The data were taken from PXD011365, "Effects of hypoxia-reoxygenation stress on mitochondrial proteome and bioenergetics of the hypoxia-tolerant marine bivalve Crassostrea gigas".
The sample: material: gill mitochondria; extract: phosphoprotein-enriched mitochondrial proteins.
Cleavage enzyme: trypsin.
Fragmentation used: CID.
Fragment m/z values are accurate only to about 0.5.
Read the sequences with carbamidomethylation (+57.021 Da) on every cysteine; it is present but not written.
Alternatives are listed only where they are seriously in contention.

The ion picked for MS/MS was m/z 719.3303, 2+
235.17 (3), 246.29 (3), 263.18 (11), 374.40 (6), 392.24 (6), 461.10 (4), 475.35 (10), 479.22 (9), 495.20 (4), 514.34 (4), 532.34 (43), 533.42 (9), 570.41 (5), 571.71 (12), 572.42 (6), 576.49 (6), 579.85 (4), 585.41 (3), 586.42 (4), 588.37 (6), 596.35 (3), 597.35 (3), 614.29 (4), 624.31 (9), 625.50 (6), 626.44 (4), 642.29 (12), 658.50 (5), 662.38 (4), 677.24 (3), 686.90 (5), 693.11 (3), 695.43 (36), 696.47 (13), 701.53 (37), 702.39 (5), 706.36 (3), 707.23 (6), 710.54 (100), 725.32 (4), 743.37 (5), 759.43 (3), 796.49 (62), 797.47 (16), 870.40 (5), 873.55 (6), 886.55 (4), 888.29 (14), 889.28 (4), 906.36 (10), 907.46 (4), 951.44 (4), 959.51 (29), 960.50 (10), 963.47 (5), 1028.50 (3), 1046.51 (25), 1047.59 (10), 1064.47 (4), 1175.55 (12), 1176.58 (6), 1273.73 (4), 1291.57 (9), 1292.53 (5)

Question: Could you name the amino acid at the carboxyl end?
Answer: Lysine, symbol K.

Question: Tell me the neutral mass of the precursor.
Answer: The m/z less the proton mass (1.00728), all multiplied by 2, is 1436.646 Da.

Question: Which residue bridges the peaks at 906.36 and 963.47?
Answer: Gap 57.11: glycine (G), residue mass 57.02.

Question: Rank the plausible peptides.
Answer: {"FDESYTYGTQVK": "99%"}

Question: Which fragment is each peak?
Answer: 246.29 y2; 374.40 y3; 475.35 y4; 532.34 y5; 695.43 y6; 796.49 y7; 959.51 y8; 1046.51 y9; 1175.55 y10; 588.37 y10 2+; 263.18 b2; 392.24 b3; 479.22 b4; 642.29 b5; 743.37 b6; 906.36 b7; 963.47 b8; 1064.47 b9; 1291.57 b11; 514.34 y5-H2O; 1028.50 y9-H2O; 461.10 b4-H2O; 624.31 b5-H2O; 725.32 b6-H2O; 888.29 b7-H2O; 235.17 a2; 614.29 a5; 710.54 prec-H2O 2+; 533.42 y5 M+1; 696.47 y6 M+1; 797.47 y7 M+1; 889.28 b7-H2O M+1; 907.46 b7 M+1; 960.50 y8 M+1; 1047.59 y9 M+1; 1176.58 y10 M+1; 1292.53 b11 M+1

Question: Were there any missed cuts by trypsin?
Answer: No, none.

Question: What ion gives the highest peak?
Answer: The peak at m/z 710.54 is the ion prec-H2O 2+, which here means the whole peptide after loss of water.

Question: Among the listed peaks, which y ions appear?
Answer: y2, y3, y4, y5, y6, y7, y8, y9 and y10.